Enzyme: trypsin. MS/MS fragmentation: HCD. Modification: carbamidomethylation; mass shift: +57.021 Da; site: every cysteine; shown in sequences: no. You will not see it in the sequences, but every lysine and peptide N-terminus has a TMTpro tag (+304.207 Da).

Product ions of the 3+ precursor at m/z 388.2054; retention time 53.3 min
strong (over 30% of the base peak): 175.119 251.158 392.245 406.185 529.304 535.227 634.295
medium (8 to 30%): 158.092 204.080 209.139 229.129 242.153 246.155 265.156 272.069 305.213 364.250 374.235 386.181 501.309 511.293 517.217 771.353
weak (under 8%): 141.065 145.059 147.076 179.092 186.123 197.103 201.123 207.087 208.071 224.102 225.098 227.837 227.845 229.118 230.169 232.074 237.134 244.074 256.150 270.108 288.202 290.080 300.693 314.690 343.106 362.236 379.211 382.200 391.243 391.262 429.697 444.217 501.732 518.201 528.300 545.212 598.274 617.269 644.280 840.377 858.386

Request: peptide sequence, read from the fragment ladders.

Precursor at m/z 388.2054 and 3+, hence neutral mass 1161.594 Da.

For the y series, read from the C-terminus and start from water plus a proton (19.018):
y1 175.119: +156.101 = R
y2 246.155: +71.036 = A
y3 406.185: +160.030 = C(+57.02)
y4 535.227: +129.042 = E
y5 634.295: +99.068 = V
y6 771.353: +137.058 = H
From the last y ion to the whole peptide (MH+): 391.25 = S with the terminal +304.21

With a proton (1.007) as the starting point, the b ladder from the N-terminus reads:
b1 392.245: +391.238 = S with the terminal +304.21
b2 529.304: +137.059 = H

With a calculated mass of 1161.589 Da, SHVECAR is the matched peptide.

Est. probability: 0.90
Fragment ions: 535.23 [y4+]; 634.30 [y5+]; 392.25 [b1+]; 529.30 [b2+]; 406.19 [y3+]; 175.12 [y1+]; 265.16 [b2++]; 501.31 [a2+]; 517.22 [y4-H2O+]; 364.25 [a1+]; 158.09 [y1-NH3+]; 771.35 [y6+]; 305.21 [intact tag]; 229.13 [y2-NH3+]; 386.18 [y6++]; 511.29 [b2-H2O+]; 204.08 [internal CA-CO]; 246.16 [y2+]; 209.14 [internal HV-CO]; 272.07 [internal EC-H2O]; 232.07 [internal CA]; 290.08 [internal EC]; 379.21 [b4++]; 201.12 [internal VE-CO]; 229.12 [internal VE]; 518.20 [y4-NH3+]; 256.15 [b2-H2O++]; 237.13 [internal HV]; 314.69 [b3++]; 382.20 [precursor-H2O+++]; 617.27 [y5-NH3+]